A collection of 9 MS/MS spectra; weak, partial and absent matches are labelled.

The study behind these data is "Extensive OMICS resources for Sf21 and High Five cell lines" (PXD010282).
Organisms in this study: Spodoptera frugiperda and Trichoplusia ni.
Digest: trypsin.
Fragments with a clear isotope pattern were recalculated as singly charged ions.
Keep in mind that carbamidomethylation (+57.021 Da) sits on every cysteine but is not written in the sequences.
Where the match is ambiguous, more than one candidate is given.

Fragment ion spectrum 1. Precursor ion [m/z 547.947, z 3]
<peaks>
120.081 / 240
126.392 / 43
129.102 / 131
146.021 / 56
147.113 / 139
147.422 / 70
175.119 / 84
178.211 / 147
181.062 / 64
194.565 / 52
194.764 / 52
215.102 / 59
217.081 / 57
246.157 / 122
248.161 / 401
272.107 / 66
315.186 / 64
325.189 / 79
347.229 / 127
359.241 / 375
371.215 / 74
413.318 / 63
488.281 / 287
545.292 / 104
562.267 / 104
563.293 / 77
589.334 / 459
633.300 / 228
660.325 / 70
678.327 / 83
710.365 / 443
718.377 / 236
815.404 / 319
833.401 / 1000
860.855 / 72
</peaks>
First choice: KFWTFVDETELAR (confident, 99%)
Peak assignments:
120.081: imm F
175.119: y1
215.102: internal-VD
246.157: y2
359.241: y3
488.281: y4
545.292: b4-H2O
563.293: b4
589.334: y5
633.300: b10-H2O++
710.365: b5
718.377: y6
815.404: y7-H2O
833.401: y7

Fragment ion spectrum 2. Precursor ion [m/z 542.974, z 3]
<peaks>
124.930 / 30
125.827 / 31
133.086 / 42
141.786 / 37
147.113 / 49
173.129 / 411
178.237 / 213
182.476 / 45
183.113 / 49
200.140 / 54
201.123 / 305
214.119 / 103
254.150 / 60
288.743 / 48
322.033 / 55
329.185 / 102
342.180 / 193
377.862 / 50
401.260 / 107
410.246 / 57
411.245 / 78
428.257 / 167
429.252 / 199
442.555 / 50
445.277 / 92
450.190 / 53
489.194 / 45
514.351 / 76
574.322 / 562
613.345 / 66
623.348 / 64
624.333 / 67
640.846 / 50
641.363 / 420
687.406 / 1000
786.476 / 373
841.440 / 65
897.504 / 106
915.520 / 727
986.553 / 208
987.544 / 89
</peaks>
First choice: SLQVNVAEVLENAIK (confident, 99%)
Peak assignments:
147.113: y1
173.129: a2
183.113: b2-H2O
201.123: b2
214.119: internal-VN
329.185: b3
342.180: internal-QVN
410.246: b4-H2O
428.257: b4
445.277: y4
574.322: y5
623.348: b6-H2O
624.333: b6-NH3
641.363: b6
687.406: y6
786.476: y7
841.440: b8
897.504: y8-H2O
915.520: y8
986.553: y9

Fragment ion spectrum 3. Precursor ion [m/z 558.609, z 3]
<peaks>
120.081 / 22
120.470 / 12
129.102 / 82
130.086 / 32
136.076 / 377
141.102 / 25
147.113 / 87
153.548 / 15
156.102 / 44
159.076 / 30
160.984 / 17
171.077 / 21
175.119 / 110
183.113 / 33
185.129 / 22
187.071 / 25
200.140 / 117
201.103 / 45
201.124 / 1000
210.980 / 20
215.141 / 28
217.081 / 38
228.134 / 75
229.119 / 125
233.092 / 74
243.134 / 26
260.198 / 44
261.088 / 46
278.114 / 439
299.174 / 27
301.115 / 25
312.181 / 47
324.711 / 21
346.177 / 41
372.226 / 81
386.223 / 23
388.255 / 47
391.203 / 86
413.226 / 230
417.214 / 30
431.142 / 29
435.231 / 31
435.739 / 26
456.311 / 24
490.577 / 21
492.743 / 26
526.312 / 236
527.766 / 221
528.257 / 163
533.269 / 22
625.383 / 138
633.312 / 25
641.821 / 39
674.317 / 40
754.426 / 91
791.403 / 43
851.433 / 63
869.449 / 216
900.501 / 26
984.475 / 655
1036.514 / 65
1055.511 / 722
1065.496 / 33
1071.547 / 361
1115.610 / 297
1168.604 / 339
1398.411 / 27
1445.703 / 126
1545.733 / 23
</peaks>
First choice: DIYNLADDEVLTHR (confident, 99%)
Peak assignments:
136.076: imm Y
159.076: internal-AD-CO
175.119: y1
185.129: internal-LA
187.071: internal-AD
200.140: internal-NL-CO
201.124: a2
215.141: internal-LT
228.134: internal-NL
229.119: b2
278.114: internal-YN
299.174: internal-NLA
312.181: y2
413.226: y3
431.142: internal-ADDE
435.231: y7++
492.743: y8++
526.312: y4
528.257: y9++
625.383: y5
633.312: y11-NH3++
641.821: y11++
754.426: y6
851.433: y7-H2O
869.449: y7
984.475: y8
1055.511: y9
1168.604: y10
1445.703: y12

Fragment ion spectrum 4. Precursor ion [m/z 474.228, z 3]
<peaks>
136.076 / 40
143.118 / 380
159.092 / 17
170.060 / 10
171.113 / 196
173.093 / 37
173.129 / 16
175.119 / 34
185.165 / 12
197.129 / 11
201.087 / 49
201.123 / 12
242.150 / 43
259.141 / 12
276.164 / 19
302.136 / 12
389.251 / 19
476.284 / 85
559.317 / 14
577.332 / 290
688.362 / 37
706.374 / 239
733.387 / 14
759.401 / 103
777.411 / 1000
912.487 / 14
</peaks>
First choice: YSEETDLLHASR (tentative, 60%); alternatively something unlisted (tentative, 40%)
Peak assignments:
136.076: imm Y
175.119: y1
912.487: y8

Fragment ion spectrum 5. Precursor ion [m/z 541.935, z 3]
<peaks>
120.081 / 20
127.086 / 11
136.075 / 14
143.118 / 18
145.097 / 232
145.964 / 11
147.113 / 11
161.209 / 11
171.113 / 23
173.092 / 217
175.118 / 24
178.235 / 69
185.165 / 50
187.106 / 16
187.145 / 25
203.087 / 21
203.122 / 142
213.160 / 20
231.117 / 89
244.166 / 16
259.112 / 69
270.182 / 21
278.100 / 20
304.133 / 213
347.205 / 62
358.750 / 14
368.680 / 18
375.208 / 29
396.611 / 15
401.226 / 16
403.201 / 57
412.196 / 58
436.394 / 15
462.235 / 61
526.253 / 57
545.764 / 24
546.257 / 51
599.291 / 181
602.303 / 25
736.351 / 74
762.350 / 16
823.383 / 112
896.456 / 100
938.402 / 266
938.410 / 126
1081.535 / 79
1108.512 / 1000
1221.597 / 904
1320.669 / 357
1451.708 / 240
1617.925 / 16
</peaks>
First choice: TAMVIGIDSHHDATR (confident, 99%)
Peak assignments:
143.118: internal-IG-CO
145.097: a2
171.113: internal-IG
173.092: b2
175.118: y1
185.165: internal-VI-CO
203.087: internal-AM
203.122: internal-MV-CO
213.160: internal-VI
231.117: internal-MV
270.182: internal-VIG
304.133: b3
347.205: y3
368.680: y6++
375.208: a4
401.226: internal-MVIG
403.201: b4
412.196: y7++
462.235: y4
526.253: y9++
545.764: y10-H2O++
599.291: y5
602.303: y11-H2O++
736.351: y6
823.383: y7
938.410: y8
1108.512: y10
1221.597: y11
1320.669: y12
1451.708: y13

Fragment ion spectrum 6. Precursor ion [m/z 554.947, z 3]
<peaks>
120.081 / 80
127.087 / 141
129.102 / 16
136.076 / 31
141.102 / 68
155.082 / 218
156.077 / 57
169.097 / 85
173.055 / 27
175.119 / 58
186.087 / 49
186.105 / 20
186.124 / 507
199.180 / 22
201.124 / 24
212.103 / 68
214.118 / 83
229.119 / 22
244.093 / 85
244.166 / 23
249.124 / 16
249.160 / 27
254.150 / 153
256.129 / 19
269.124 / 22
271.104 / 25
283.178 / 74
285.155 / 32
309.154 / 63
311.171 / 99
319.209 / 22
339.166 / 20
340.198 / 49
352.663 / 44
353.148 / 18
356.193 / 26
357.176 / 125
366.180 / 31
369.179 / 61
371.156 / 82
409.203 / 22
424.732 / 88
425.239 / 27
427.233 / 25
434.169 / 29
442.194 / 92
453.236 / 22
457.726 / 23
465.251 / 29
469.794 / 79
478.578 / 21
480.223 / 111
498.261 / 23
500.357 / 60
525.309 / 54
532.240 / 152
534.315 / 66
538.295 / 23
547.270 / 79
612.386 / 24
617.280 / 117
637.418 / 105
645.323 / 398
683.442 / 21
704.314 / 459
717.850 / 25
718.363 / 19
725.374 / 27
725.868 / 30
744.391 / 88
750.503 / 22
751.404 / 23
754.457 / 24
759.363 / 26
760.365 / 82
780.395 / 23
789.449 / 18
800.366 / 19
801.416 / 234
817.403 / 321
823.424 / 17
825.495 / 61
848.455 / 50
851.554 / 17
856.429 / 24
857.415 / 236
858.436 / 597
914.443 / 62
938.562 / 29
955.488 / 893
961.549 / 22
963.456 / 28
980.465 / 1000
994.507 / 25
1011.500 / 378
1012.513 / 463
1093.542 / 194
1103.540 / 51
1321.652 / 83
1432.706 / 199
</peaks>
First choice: NVQDLIYISHSMSR (confident, 99%)
Peak assignments:
136.076: imm Y
175.119: y1
186.124: a2
214.118: b2
352.663: y6++
357.176: internal-QDL
409.203: y7++
480.223: y4
547.270: y9++
617.280: y5
704.314: y6
725.374: y12++
800.366: y7-NH3
817.403: y7
980.465: y8
1093.542: y9
1321.652: y11
1432.706: y12-NH3

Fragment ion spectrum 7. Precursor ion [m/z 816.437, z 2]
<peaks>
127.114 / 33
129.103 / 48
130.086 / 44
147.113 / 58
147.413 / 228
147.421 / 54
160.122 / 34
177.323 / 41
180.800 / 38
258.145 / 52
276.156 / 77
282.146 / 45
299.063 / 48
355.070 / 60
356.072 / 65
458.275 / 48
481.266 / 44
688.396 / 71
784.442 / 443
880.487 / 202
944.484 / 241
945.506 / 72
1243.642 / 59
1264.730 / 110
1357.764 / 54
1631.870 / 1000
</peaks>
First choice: RITSPLM[Oxidation]EPTTIEK (fairly confident, 90%)
Peak assignments:
129.103: y1-H2O
130.086: y1-NH3
147.113: y1
258.145: y2-H2O
276.156: y2
458.275: b4
688.396: y6
784.442: precursor-CH4SO++
880.487: b8-CH4SO
944.484: b8
1243.642: b11
1631.870: precursor

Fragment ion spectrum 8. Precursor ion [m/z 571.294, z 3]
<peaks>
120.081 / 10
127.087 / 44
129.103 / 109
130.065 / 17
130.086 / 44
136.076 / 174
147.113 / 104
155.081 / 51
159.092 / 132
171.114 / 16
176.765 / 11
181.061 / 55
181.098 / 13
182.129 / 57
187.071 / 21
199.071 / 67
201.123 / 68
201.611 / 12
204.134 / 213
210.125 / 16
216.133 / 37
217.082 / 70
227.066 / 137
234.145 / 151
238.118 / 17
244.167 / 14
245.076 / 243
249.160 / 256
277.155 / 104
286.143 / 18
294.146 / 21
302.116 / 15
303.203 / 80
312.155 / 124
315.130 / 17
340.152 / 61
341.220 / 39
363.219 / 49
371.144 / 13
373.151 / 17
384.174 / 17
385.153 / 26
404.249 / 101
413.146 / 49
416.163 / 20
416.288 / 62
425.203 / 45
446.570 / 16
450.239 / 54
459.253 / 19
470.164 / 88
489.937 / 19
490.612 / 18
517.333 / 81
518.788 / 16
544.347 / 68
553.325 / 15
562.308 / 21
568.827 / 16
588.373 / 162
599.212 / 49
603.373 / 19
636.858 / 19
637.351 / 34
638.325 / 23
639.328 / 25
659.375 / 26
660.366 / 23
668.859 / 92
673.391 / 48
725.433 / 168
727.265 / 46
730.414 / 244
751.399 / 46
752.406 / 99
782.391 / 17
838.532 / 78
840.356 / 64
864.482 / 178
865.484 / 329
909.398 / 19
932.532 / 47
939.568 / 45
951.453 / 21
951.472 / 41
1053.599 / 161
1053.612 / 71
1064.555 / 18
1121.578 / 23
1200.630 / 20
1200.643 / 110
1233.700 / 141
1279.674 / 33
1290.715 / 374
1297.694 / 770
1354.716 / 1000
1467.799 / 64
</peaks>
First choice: EDIGPM[Oxidation]NTLHALGLSK (confident, 99%)
Peak assignments:
127.087: internal-GP-CO
129.103: y1-H2O
130.086: y1-NH3
147.113: y1
155.081: internal-GP
171.114: internal-IG
201.123: internal-LS
216.133: y2-H2O
217.082: a2
227.066: b2-H2O
234.145: y2
245.076: b2
302.116: internal-GPM[Oxidation]
340.152: b3-H2O
363.219: y7++
404.249: y4
416.163: internal-GPM[Oxidation]N
489.937: y14+++
517.333: y5
518.788: y10-NH3++
588.373: y6
668.859: y13-H2O++
725.433: y7
939.568: y9
1053.599: y10
1200.643: y11
1233.700: y12-CH4SO
1279.674: y12-H2O
1290.715: y13-CH4SO
1297.694: y12
1354.716: y13
1467.799: y14

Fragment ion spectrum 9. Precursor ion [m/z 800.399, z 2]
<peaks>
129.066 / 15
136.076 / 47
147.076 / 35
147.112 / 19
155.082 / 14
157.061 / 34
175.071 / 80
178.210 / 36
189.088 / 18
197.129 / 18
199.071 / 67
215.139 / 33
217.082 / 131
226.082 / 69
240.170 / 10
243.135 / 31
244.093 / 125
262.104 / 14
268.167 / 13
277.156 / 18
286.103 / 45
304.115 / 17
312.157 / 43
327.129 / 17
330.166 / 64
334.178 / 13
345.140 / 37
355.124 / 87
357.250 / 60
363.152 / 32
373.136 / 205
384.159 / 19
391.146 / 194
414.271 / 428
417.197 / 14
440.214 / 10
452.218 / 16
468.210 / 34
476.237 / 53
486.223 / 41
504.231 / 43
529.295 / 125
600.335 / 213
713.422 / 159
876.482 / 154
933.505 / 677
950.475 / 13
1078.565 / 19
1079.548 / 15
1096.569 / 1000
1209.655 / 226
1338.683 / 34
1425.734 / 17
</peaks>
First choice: SSSEIYGYIADGPIK (confident, 99%)
Peak assignments:
136.076: imm Y
147.076: a2
147.112: y1
155.082: internal-GP
157.061: b2-H2O
175.071: b2
189.088: internal-SE-CO
199.071: internal-SE-H2O
215.139: internal-EI-CO
217.082: internal-SE
243.135: internal-EI
244.093: b3-H2O
262.104: b3
268.167: internal-GPI
277.156: internal-IY
286.103: internal-SSE-H2O
304.115: internal-SSE
312.157: internal-SEI-H2O
330.166: internal-SEI
334.178: internal-IYG
357.250: y3
363.152: a4
373.136: b4-H2O
384.159: internal-YGY
391.146: b4
414.271: y4
417.197: internal-SSEI
476.237: a5
486.223: b5-H2O
504.231: b5
529.295: y5
600.335: y6
713.422: y7
876.482: y8
933.505: y9
1078.565: y10-H2O
1079.548: y10-NH3
1096.569: y10
1209.655: y11
1338.683: y12
1425.734: y13